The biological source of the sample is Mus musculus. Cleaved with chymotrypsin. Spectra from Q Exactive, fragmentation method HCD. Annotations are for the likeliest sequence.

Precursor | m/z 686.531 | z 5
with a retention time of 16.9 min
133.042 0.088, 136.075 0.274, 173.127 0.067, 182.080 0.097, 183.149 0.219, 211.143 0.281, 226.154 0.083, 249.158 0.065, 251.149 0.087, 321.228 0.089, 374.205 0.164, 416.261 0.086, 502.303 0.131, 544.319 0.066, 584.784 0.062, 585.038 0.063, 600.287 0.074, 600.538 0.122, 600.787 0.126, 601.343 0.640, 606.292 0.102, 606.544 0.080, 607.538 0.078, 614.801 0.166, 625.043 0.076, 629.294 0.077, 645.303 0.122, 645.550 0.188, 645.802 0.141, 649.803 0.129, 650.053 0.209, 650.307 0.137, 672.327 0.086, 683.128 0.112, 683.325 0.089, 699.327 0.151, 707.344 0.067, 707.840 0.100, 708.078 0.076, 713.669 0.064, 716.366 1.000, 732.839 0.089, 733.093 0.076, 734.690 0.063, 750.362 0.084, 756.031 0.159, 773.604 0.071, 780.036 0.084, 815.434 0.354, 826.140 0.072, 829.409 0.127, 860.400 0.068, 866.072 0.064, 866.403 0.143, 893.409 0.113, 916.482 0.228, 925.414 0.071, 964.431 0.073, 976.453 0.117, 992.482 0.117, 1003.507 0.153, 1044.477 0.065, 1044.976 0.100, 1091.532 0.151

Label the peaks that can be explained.
416.261 (y3); 544.319 (y4); 601.343 (y5); 716.366 (y6); 815.434 (y7); 916.482 (y8); 1003.507 (y9); 707.344 (y12^2); 893.409 (y15^2); 1044.477 (y18^2); 780.036 (y20^3); 976.453 (y25^3); 226.154 (b2); 502.303 (b4); 829.409 (b7); 992.482 (b8); 1091.532 (b9); 614.801 (b10^2); 756.031 (b19^3); 321.228 (b3-H2O); 606.292 (b10-NH3^2); 683.128 (p-NH3^5); 183.149 (int. PL-CO); 211.143 (int. PL); 251.149 (int. HI); 374.205 (int. PLY); 133.042 (imm C(cam)); 136.075 (imm Y); 683.325 (p-NH3^5 iso1); 707.840 (y12^2 iso1); 1044.976 (y18^2 iso1)

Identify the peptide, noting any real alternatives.
#1 KPLYPDDYVHISSKPC[Carbamidomethyl]DLHC[Carbamidomethyl]STVDGQRQL - 0.99

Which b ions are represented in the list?
b2, b4, b7, b8, b9, b10 and b19.

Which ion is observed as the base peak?
For m/z 716.366, the assignment is y6: the last 6 residues (DGQRQL), charge 1+.

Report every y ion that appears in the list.
y3, y4, y5, y6, y7, y8, y9, y12, y15, y18, y20 and y25.